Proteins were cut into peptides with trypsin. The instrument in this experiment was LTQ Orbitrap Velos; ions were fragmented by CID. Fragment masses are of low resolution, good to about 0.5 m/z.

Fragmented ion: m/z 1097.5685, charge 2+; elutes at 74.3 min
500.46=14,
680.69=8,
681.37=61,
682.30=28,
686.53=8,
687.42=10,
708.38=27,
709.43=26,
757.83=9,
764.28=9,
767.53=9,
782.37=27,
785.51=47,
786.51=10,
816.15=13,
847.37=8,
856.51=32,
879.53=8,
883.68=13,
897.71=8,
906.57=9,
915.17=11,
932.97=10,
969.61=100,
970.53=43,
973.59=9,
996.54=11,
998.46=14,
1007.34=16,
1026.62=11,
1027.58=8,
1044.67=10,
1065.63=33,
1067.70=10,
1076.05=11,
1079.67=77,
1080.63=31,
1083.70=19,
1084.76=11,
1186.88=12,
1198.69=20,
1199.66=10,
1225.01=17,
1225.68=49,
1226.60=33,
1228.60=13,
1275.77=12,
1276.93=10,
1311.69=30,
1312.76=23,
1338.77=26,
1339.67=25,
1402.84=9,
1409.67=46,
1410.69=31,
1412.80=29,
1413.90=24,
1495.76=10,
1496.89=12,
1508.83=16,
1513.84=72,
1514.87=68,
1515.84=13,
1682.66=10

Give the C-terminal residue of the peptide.
Y = tyrosine.

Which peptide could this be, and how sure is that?
TKDIEVVAINDLTTPAM[Oxidation]LAY
Estimated probability: 98%
Alternatives: -

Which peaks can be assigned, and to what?
681.37,y6
682.30,y6 isotope
686.53,b6
767.53,b7-H2O
782.37,y7
785.51,b7
786.51,b7 isotope
856.51,b8
915.17,b17++
969.61,b9
970.53,b9 isotope
996.54,y9
1065.63,b10-H2O
1083.70,b10
1084.76,b10 isotope
1198.69,b11
1199.66,b11 isotope
1225.68,y11
1226.60,y11 isotope
1311.69,b12
1312.76,b12 isotope
1338.77,y12
1339.67,y12 isotope
1409.67,y13
1410.69,y13 isotope
1412.80,b13
1413.90,b13 isotope
1495.76,b14-H2O
1496.89,b14-NH3
1508.83,y14
1513.84,b14
1514.87,b14 isotope

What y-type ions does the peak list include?
y6, y7, y9, y11, y12, y13 and y14.

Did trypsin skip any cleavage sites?
Yes: after K2 (1 in all).

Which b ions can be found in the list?
b6, b7, b8, b9, b10, b11, b12, b13, b14 and b17.